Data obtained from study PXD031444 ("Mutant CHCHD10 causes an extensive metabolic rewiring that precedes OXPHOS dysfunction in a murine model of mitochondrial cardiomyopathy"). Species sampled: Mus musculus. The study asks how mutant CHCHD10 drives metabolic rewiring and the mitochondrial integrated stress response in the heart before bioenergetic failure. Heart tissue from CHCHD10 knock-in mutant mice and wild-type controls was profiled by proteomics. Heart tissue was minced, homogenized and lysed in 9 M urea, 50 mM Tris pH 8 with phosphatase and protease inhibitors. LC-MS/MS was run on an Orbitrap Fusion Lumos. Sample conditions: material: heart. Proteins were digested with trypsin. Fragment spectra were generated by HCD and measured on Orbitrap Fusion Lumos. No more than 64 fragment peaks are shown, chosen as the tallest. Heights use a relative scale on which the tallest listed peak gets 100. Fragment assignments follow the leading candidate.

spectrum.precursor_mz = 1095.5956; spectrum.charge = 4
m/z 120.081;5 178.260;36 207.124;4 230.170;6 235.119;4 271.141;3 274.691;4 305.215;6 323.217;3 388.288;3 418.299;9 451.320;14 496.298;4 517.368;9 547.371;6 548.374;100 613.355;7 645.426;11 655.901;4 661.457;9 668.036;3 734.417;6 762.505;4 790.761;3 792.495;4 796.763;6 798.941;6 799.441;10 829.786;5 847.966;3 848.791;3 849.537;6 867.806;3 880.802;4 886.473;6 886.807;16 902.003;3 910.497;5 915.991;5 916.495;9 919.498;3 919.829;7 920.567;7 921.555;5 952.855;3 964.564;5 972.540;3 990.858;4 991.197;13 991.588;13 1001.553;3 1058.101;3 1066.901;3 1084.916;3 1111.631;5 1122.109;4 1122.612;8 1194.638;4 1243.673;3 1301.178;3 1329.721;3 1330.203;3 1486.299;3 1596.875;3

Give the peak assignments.
y1 = 451.320, y2 = 548.374, y2 2+ = 274.691, y3 = 661.457, y4 = 762.505, y5 = 849.537, y6 = 964.564, y7 = 1111.631, b1 = 418.299, b2 = 517.368, b3 = 645.426, b4 = 792.495, b6 = 991.588, b8 2+ = 613.355, b10 2+ = 734.417, b11 = 1596.875, b11 2+ = 798.941, b13 2+ = 915.991, b14 2+ = 972.540, b17 2+ = 1122.109, b20 2+ = 1243.673, b23 3+ = 886.473, b24 3+ = 919.498, b26 3+ = 990.858, y15-NH3 2+ = 910.497, internal-PH-CO = 207.124, internal-PH = 235.119, internal-GVGG = 271.141, imm(F) = 120.081, whole tag = 305.215, b11 2+ isotope = 799.441, b23 3+ isotope = 886.807, b13 2+ isotope = 916.495, b24 3+ isotope = 919.829, b26 3+ isotope = 991.197, b17 2+ isotope = 1122.612

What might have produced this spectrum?
#1 (+304.21)-LVQFQAPHLEEPHLGLESGVGGGVVDLNAFDSTLPK(+304.21): 0.99

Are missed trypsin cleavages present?
Count: 0.

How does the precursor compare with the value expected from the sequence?
The calculated m/z is 1095.5937, so the error is +1.7 ppm.

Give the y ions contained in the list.
y1, y2, y3, y4, y5, y6 and y7.

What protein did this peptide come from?
Oxaloacetate tautomerase Fahd2a, mitochondrial (Fahd2a, Q3TC72), residues 29 to 64.